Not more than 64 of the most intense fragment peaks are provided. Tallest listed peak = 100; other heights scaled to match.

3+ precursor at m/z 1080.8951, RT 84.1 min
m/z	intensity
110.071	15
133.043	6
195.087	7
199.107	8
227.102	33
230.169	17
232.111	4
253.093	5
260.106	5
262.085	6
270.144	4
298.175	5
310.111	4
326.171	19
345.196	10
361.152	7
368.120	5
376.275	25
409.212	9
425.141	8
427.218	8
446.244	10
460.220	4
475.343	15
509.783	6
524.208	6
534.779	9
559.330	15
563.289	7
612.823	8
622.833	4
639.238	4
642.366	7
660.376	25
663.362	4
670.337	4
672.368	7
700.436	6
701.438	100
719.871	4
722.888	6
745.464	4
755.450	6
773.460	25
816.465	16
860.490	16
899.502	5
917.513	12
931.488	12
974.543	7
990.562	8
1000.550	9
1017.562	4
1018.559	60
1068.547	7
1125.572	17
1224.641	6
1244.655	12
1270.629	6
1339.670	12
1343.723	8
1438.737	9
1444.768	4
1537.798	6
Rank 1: [TMT6plex]-DTLTISGTPEVTC[Carbamidomethyl]VVVDVGHDDPEVK[TMT6plex], 0.99
PTMs: a TMT 6/10/11-plex tag on the N-terminus, carbamidomethylation on C13 and a TMT 6/10/11-plex tag on K26; Chemical formula: C134[13C]8H232N32[15N]2O49S; Bonds covered: 22 of 25; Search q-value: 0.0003; From protein: Ig-like domain-containing protein (A0A3Q1M3L6); Residues: 155-180; Neutral mass: 3239.663 Da
Peak annotations: 110.07 [Imm-H], 133.04 [Imm-C(cam)], 195.09 [internal GH], 199.11 [internal TP], 227.10 [internal PE], 230.17 [cleaved tag], 232.11 [internal C[Carbamidomethyl]V-CO], 253.09 [internal HD], 260.11 [internal C[Carbamidomethyl]V], 262.09 [internal TC[Carbamidomethyl]], 310.11 [internal GHD], 326.17 [internal PEV], 345.20 [b1], 361.15 [internal VTC[Carbamidomethyl]], 368.12 [internal HDD], 376.28 [y1], 425.14 [internal GHDD], 427.22 [internal TPEV], 446.24 [b2], 460.22 [internal VTC[Carbamidomethyl]V], 475.34 [y2], 534.78 [y7++], 559.33 [b3], 563.29 [y8++], 612.82 [y9++], 642.37 [b4-H2O], 660.38 [b4], 670.34 [y10++], 701.44 [y4], 719.87 [y11++], 745.46 [a5], 755.45 [b5-H2O], 773.46 [b5], 816.47 [y5], 860.49 [b6], 899.50 [b7-H2O], 917.51 [b7], 931.49 [y6], 990.56 [a8], 1000.55 [b8-H2O], 1018.56 [b8], 1068.55 [y7], 1125.57 [y8], 1224.64 [y9], 1244.66 [b10], 1270.63 [b22++], 1339.67 [y10], 1343.72 [b11], 1438.74 [y11], 1444.77 [b12], 1537.80 [y12]

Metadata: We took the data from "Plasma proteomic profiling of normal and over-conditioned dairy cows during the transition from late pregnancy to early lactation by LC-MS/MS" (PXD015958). Sample source (organism): Bos taurus. The study asks how the plasma proteome of dairy cows changes during the transition from late pregnancy to early lactation, and whether it differs between over-conditioned (high body condition score) and normal cows. Plasma from 5 cows per group at days -49, +7 and +21 relative to calving was measured by TMT 10plex quantitative proteomics, with a pooled internal standard in each plex. The sample: strain: Holstein; material: blood plasma. The peptides result from digestion with trypsin. Spectrometer: Q Exactive Plus.